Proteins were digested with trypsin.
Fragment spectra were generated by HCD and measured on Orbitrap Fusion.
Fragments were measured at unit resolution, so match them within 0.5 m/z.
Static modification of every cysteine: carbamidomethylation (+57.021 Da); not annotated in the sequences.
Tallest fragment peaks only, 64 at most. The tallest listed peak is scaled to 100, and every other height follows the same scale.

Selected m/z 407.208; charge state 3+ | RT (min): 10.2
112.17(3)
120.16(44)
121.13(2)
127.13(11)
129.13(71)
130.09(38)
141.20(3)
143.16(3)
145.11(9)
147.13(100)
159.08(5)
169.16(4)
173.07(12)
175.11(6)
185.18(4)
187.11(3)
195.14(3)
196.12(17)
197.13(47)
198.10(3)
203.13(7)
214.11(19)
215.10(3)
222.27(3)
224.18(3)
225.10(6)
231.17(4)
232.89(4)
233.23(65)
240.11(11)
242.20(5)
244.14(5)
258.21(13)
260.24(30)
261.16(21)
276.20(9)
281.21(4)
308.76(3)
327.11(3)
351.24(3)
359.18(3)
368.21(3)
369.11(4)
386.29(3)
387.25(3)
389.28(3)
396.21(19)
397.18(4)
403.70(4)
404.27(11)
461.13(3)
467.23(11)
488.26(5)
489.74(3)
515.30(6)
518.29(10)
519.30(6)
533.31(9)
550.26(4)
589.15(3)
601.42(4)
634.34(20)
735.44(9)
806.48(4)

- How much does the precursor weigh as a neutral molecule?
  That works out to 1218.602 Da: (m/z − 1.00728) × 3.

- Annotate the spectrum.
  147.13 (y1); 276.20 (y2); 404.27 (y3); 533.31 (y4); 634.34 (y5); 735.44 (y6); 368.21 (y6++); 806.48 (y7); 403.70 (y7++); 489.74 (y9++); 242.20 (b2); 129.13 (y1-H2O); 515.30 (y4-H2O); 224.18 (b2-H2O); 225.10 (b2-NH3); 281.21 (b3-H2O); 396.21 (b4-H2O); 467.23 (b5-H2O); 214.11 (a2); 258.21 (y2-H2O or y4-H2O++)

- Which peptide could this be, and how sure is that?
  {"QIGDATTEKEK": "secure"}

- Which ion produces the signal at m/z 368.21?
  m/z 368.21 represents y6++, namely the last 6 residues (TTEKEK), charge 2+.